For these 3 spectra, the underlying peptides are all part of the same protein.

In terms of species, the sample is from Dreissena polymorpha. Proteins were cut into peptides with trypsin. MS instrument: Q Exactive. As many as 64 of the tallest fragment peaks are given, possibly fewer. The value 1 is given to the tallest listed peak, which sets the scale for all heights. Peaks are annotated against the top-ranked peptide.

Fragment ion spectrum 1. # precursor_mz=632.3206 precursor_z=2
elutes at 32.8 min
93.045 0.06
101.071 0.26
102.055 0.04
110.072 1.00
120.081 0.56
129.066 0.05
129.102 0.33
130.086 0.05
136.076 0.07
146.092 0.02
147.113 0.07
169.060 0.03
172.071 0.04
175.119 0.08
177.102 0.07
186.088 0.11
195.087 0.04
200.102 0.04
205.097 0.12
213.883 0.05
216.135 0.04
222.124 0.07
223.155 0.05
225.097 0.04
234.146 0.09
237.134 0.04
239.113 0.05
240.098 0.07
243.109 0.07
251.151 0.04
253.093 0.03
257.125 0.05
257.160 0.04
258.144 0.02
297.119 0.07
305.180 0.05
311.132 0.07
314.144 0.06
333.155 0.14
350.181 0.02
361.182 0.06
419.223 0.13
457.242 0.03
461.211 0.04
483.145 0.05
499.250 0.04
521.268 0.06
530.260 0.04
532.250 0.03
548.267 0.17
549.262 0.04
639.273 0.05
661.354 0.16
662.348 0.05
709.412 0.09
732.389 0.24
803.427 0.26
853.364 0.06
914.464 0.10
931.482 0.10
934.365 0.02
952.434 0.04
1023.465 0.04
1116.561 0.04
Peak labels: y1 +K (147.113) | y2 +S (234.146) | y3 +A (305.180) | y4 +N (419.223) | y5 +E (548.267) | y6 +L (661.354) | y7 +A (732.389) | y8 +A (803.427) | y9 +Q (931.482) | y11 +GQ (1116.561) | b2 +FG (205.097) | b3 +Q (333.155) | b4 +Q (461.211) | b5 +A (532.250) | y1-H2O (129.102) | y1-NH3 (130.086) | y2-H2O (216.135) | y5-H2O (530.260) | y9-NH3 (914.464) | y9-H2O++ (457.242) | y10-H2O++ (521.268) | a2 (177.102) | internal GQ (186.088) | internal QA (200.102) | internal QQ (257.125) | internal GQQ (314.144) | imm(Q) (101.071) | imm(E) (102.055) | imm(F) (120.081)
Candidate sequences:
- FGQQAALENASK (prob. 99%)

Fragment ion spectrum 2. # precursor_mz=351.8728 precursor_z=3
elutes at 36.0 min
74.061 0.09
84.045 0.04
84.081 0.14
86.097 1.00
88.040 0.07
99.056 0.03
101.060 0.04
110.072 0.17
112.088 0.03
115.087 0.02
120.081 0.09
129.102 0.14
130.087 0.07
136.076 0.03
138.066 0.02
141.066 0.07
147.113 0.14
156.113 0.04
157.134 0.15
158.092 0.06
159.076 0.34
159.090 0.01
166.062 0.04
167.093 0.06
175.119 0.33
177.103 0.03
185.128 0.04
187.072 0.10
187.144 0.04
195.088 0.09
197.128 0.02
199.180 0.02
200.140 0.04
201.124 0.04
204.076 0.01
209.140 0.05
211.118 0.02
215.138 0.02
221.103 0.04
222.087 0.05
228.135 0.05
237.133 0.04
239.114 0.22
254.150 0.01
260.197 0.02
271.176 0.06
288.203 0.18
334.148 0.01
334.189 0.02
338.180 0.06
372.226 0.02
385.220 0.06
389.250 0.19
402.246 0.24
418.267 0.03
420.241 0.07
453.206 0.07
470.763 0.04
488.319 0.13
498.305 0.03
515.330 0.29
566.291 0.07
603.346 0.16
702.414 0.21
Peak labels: y1 +R (175.119) | y2 +L (288.203) | y3 +T (389.250) | y4 +V (488.319) | y5 +D (603.346) | y6 +V (702.414) | y7++ +H (420.241) | y8++ +T (470.763) | b2 +LT (215.138) | b5 +HVD (566.291) | y1-NH3 (158.092) | y2-NH3 (271.176) | y3-NH3 (372.226) | b2-H2O (197.128) | b3-H2O (334.189) | a2 (187.144) | internal VT (201.124) | internal HV-CO (209.140) | internal TH-CO (211.118) | internal TH-H2O (221.103) | internal HV (237.133) | internal TH (239.114) | internal THV (338.180) | internal THVD (453.206) | imm(T) (74.061) | imm(L/I) (86.097) | imm(D) (88.040) | imm(H) (110.072) | imm(R-NH3) (112.088)
Candidate sequences:
- LTHVDVTLR (prob. 99%)

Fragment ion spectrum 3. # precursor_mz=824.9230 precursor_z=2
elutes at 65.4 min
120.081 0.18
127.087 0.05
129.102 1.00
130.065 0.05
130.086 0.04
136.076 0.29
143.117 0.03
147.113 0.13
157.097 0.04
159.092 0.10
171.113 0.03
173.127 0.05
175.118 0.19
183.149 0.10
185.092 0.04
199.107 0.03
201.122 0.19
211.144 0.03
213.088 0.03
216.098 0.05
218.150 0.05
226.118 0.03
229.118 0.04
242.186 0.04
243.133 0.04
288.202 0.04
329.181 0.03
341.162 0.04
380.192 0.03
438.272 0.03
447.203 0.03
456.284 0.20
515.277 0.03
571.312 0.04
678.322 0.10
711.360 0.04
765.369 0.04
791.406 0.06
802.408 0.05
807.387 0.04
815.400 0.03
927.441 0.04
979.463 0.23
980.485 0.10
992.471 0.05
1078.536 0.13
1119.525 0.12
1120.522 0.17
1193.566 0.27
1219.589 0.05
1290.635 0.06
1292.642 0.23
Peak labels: y1 +K (147.113) | y2 +A (218.150) | y6 (678.322) | y7 +L (791.406) | y9 +GM (979.463) | y10 +V (1078.536) | y11 +D (1193.566) | y12 +V (1292.642) | b2 +DL (229.118) | b4 +KV (456.284) | b5 +D (571.312) | y1-H2O (129.102) | y1-NH3 (130.086) | b4-H2O (438.272) | a2 (201.122)
Candidate sequences:
- DLKVDVGMLSNC[+57.0215]VAK (prob. 99%)

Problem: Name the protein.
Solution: FYN-binding protein (DPMN_083797, A0A9D3YDM2).

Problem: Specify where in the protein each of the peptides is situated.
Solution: FGQQAALENASK (193-204), LTHVDVTLR (253-261), DLKVDVGMLSNCVAK (501-515).

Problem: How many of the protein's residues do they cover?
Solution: Coverage 6% (36/621 residues).